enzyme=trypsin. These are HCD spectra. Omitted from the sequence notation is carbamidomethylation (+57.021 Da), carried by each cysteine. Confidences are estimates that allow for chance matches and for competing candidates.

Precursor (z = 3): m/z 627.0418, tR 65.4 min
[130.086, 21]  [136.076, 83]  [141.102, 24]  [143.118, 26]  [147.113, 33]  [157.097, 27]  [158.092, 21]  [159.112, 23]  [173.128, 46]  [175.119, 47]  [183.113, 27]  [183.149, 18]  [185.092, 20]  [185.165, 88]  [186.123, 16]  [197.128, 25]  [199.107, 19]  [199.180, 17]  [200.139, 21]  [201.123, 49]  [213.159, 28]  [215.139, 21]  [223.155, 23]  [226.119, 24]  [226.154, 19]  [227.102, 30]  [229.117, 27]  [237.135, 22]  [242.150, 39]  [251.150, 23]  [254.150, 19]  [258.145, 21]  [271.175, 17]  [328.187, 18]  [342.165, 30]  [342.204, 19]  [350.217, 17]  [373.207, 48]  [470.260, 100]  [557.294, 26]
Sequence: not identified